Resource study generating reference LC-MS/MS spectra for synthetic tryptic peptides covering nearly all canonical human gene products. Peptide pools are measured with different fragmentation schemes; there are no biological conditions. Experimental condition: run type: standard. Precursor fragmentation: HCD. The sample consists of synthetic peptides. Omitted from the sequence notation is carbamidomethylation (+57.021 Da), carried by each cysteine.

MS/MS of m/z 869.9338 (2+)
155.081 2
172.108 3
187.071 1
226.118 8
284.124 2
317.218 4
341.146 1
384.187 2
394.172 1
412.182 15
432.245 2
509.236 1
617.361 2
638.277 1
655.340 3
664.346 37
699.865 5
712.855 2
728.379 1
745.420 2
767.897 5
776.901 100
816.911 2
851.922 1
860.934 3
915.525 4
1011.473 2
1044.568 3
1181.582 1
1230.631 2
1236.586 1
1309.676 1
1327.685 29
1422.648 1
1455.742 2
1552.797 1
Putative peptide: GEPGAPGEEGLQGKDGLK
Confidence: 99%
Modifications: none; Formula: C73H119N21O28; Precursor error: -0.2 ppm; Share of listed intensity explained: 95%; Bond coverage: 11 of 17; Neutral mass: 1737.853 Da; Residues the ladder does not order: G1-E2, G7-E8, G10-L11, G13-K14, G16-K18
Identified fragments:
317.218,y(3) +GLK
432.245,y(4) +D
617.361,y(6) +GK
745.420,y(7) +Q
915.525,y(9) +GL
1044.568,y(10) +E
1230.631,y(12) +GE
1327.685,y(13) +P
664.346,y(13)^2
699.865,y(14)^2 +A
1455.742,y(15) +G
728.379,y(15)^2
1552.797,y(16) +P
776.901,y(16)^2
187.071,b(2) +GE
284.124,b(3) +P
341.146,b(4) +G
412.182,b(5) +A
509.236,b(6) +P
1422.648,b(15)
1309.676,y(13)-H2O
655.340,y(13)-H2O^2
767.897,y(16)-H2O^2
394.172,b(5)-H2O
384.187,a(5)
860.934,precursor-H2O^2
155.081,internal PG
226.118,internal PGA